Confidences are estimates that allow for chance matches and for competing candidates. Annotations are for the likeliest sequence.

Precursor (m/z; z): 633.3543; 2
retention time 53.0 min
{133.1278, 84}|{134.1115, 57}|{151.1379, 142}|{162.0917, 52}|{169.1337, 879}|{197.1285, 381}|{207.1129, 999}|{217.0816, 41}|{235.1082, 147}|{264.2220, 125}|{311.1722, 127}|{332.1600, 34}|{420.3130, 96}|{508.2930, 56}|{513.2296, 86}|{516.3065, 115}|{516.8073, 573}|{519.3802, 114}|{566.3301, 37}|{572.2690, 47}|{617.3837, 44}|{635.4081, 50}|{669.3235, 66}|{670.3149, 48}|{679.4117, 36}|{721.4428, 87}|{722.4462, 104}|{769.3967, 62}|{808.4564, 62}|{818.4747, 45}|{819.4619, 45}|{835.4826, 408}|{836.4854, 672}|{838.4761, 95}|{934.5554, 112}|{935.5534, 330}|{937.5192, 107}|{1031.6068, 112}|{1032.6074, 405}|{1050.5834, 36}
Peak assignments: y1 +K[Label:2H(4)] at 151.1379; y2 +L at 264.2220; y4 +GV at 420.3130; y5 +V at 519.3802; y7 +SD at 721.4428; y8 +N at 835.4826; y9 +V at 934.5554; y10 +P at 1031.6068; y10^2 at 516.3065; b2 +SF at 235.1082; b3 +P at 332.1600; y1-H2O at 133.1278; y1-NH3 at 134.1115; y6-NH3 at 617.3837; a2 at 207.1129; internal PVN at 311.1722; internal PVNSD at 513.2296
First choice: SFPVNSDVGVLK[Label:2H(4)] [very high]
Modified residues: a SILAC label on K12 | Formula: C57H88[2H]4N14O18 | Theoretical neutral mass: 1264.6965 Da | Error: -1.9 ppm | Explained intensity: 41% | Backbone bonds with an ion: 8 of 11 | Taxon: Homo sapiens | Precursor neutral mass: 1264.694 Da | Order not fixed by the main ion series: S1-F2, S6-D7, G9-V10

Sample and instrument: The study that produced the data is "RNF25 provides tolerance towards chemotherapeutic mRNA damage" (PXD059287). The sample was sourced from Homo sapiens. Conditions of this sample: strain: HAP1; material: cells; dose: 5 µM; time: 4 hours; extract: diGly (ubiquitin remnant) peptide enrichment. Cleaved with trypsin. Spectra were recorded on Q Exactive Plus using HCD fragmentation.